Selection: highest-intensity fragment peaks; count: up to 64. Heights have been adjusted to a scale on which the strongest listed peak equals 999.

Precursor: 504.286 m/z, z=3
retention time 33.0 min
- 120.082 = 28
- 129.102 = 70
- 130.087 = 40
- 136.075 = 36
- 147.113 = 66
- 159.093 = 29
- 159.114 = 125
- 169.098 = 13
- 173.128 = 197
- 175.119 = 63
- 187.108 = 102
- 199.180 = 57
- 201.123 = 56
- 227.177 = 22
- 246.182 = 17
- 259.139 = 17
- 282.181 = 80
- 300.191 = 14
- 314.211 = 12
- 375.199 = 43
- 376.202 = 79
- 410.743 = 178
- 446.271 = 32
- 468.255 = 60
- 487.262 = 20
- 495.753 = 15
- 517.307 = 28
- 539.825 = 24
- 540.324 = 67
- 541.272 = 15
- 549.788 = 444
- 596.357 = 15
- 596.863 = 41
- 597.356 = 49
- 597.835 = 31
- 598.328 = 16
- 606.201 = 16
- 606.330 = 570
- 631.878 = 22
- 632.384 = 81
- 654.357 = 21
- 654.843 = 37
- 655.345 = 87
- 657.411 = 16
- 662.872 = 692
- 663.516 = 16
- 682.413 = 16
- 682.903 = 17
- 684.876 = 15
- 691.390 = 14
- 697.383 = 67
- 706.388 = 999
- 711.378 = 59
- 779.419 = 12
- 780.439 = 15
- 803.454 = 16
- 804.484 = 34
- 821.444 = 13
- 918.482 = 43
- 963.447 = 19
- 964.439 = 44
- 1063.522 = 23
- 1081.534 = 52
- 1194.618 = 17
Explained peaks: 175.12 [y1 +R], 446.27 [y4 +GLT], 517.31 [y5 +A], 410.74 [y7^2 +RF], 468.26 [y8^2 +D], 549.79 [y9^2 +Y], 606.33 [y10^2 +L], 662.87 [y11^2 +L], 706.39 [y12^2 +S], 187.11 [b2 +VS], 300.19 [b3 +L], 259.14 [y2-NH3], 803.45 [y7-NH3], 918.48 [y8-NH3], 1081.53 [y9-NH3], 541.27 [y9-NH3^2], 1194.62 [y10-NH3], 654.36 [y11-NH3^2], 697.38 [y12-H2O^2], 169.10 [b2-H2O], 282.18 [b3-H2O], 159.11 [a2], 173.13 [internal-SL-CO], 199.18 [internal-LL-CO], 201.12 [internal-SL], 227.18 [internal-LL], 120.08 [immonium F], 136.08 [immonium Y]
Proposed peptides:
  VSLLYDRFAGLTR (0.99)
PTMs: none
Calculated mass: 1509.8304 Da
Intensity explained: 77%
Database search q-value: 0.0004
Neutral mass: 1509.836 Da
Order taken from the database: R7-F8, G10-T12

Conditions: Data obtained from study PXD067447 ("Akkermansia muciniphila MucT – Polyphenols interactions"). Sample species: Akkermansia muciniphila ATCC BAA-835. The sample: strain: MucT (ATCC BAA-835); material: cells; medium: basal medium; treatment: vehicle control; time: 21 h. The peptides come from proteins digested with trypsin. Recorded with HCD fragmentation (instrument: Orbitrap Exploris 480).